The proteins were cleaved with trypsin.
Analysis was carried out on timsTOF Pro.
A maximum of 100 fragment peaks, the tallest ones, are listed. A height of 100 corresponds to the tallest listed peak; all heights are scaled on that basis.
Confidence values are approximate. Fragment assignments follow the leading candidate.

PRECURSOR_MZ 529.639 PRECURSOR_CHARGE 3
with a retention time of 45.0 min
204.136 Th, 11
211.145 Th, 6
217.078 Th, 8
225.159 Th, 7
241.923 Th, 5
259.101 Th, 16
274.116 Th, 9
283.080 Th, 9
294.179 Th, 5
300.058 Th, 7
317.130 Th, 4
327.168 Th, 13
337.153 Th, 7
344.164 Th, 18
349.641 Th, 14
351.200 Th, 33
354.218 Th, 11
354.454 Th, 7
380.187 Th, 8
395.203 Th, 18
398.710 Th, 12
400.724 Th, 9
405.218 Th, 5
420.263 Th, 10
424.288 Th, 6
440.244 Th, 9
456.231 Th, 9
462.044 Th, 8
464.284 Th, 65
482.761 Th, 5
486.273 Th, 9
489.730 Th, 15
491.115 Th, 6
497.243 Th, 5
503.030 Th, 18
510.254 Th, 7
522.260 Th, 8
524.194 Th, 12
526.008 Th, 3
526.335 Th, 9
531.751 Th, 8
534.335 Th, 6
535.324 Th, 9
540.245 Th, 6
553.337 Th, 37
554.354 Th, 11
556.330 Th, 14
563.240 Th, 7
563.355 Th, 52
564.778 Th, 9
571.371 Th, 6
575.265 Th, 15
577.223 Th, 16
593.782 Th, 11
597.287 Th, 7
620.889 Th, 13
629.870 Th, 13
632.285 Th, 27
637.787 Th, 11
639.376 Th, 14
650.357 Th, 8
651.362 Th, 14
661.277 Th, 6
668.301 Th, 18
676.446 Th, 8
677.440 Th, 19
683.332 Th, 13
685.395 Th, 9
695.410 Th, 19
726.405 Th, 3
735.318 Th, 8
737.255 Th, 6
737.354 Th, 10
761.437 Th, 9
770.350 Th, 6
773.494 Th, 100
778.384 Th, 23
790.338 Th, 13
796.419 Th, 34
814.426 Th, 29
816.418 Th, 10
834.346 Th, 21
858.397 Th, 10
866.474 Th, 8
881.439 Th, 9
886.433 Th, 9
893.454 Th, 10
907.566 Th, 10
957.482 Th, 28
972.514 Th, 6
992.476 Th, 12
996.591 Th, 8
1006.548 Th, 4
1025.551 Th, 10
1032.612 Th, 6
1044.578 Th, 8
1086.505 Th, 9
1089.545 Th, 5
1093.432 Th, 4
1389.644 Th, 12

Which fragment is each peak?
y2+ +GK = 204.136, y3+ +F = 351.200, y4+ +I = 464.284, y5+ +V = 563.355, y6+ +L = 676.446, y7+ +P = 773.494, b2+ +ES = 217.078, b6+ = 685.395, b7+ +E = 814.426, y10-H2O++ = 556.330, b4-H2O+ = 440.244, b5-H2O+ = 553.337, b7-H2O+ = 796.419, b7-H2O++ = 398.710, b9-H2O+ = 1006.548

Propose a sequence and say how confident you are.
ESLKLNEPLVIFGK (90%)

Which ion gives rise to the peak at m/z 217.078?
The ion observed at m/z 217.078 is b2+. It represents the first 2 residues (ES), charge 1+.

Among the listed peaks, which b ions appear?
b2, b6 and b7.